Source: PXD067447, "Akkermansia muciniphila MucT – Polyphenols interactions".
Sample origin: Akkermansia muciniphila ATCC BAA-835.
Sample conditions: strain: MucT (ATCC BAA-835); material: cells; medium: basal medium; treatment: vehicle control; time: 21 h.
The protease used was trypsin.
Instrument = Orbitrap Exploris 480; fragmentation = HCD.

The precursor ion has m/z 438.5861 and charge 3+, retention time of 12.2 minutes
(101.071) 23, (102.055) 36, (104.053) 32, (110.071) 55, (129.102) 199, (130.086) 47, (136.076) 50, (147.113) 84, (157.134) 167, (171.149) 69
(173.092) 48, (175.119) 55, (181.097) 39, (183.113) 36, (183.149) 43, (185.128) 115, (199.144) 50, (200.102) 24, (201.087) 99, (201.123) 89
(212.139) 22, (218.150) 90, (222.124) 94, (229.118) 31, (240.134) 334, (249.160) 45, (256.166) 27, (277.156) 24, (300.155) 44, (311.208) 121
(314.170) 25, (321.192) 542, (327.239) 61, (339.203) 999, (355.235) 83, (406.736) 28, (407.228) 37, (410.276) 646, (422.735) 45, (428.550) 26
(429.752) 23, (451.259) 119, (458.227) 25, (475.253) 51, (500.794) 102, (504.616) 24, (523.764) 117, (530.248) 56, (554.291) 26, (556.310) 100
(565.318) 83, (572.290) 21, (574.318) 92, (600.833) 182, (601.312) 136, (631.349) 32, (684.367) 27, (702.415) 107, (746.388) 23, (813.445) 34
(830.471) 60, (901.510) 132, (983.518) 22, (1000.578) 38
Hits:
#1 LAEVAQKVQEAK (very strong, 99%)
Modified residues: none; Chemical formula: C57H100N16O19; Calculated monoisotopic mass: 1312.7351 Da; Precursor error: +1.1 ppm; Intensity explained: 33%; Backbone bonds with an ion: 10 of 11; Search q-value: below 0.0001; Order not shown by the fragments: Q9-E10
Labelled peaks:
(101.071) 23 (imm(Q)), (102.055) 36 (imm(E)), (104.053) 32 (n/a), (110.071) 55 (n/a), (129.102) 199 (y1-H2O), (130.086) 47 (y1-NH3), (136.076) 50 (n/a), (147.113) 84 (y1), (157.134) 167 (a2), (171.149) 69 (n/a)
(173.092) 48 (n/a), (175.119) 55 (n/a), (181.097) 39 (n/a), (183.113) 36 (n/a), (183.149) 43 (n/a), (185.128) 115 (b2), (199.144) 50 (n/a), (200.102) 24 (n/a), (201.087) 99 (n/a), (201.123) 89 (y2-NH3)
(212.139) 22 (n/a), (218.150) 90 (y2), (222.124) 94 (n/a), (229.118) 31 (n/a), (240.134) 334 (n/a), (249.160) 45 (n/a), (256.166) 27 (n/a), (277.156) 24 (n/a), (300.155) 44 (AEV internal), (311.208) 121 (n/a)
(314.170) 25 (b3), (321.192) 542 (n/a), (327.239) 61 (n/a), (339.203) 999 (n/a), (355.235) 83 (n/a), (406.736) 28 (y7-H2O++), (407.228) 37 (y7-NH3++), (410.276) 646 (n/a), (422.735) 45 (n/a), (428.550) 26 (n/a)
(429.752) 23 (n/a), (451.259) 119 (y8++), (458.227) 25 (y4-NH3), (475.253) 51 (y4), (500.794) 102 (y9++), (504.616) 24 (n/a), (523.764) 117 (n/a), (530.248) 56 (n/a), (554.291) 26 (n/a), (556.310) 100 (y5-H2O)
(565.318) 83 (y10++), (572.290) 21 (n/a), (574.318) 92 (y5), (600.833) 182 (y11++), (601.312) 136 (n/a), (631.349) 32 (n/a), (684.367) 27 (n/a), (702.415) 107 (y6), (746.388) 23 (n/a), (813.445) 34 (y7-NH3)
(830.471) 60 (y7), (901.510) 132 (y8), (983.518) 22 (n/a), (1000.578) 38 (y9)